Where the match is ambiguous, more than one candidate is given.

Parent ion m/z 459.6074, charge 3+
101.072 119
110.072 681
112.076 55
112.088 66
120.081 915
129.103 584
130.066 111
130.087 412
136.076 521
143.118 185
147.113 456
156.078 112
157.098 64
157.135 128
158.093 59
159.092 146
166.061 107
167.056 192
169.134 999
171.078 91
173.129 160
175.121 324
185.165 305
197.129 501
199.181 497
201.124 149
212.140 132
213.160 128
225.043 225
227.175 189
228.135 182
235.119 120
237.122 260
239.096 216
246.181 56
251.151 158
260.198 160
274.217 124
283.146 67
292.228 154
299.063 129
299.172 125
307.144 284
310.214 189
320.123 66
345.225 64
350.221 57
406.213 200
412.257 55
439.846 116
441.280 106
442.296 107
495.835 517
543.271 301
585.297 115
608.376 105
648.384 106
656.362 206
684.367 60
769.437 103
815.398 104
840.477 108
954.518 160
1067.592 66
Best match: PVILNALLHVC(+57.02)K - almost certain
Formula: C63H109N17O15S
Calculated mass: 1375.8010 Da
Error: -0.4 ppm
Intensity explained: 41%
Backbone bonds with an ion: 10 of 11
Protein match: VPS35 endosomal protein-sorting factor-like (VPS35L, Q7Z3J2)
Organism: Homo sapiens
Neutral mass: 1375.800 Da
Order not fixed by the main ion series: P1-V2
Annotated peaks: 110.07 is imm. H, 129.10 is y1-H2O, 130.09 is y1-NH3, 147.11 is y1, 169.13 is a2, 197.13 is b2, 299.17 is internal LNA, 307.14 is y2, 310.21 is b3, 350.22 is internal LHV, 406.21 is y3, 412.26 is internal ILNA, 543.27 is y4, 608.38 is b6, 656.36 is y5, 769.44 is y6, 840.48 is y7, 954.52 is y8

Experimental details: Sample origin: Homo sapiens. Conditions of this sample: material: liver tissue; method: LC-MS/MS, Q Exactive HF. Frag. method: HCD.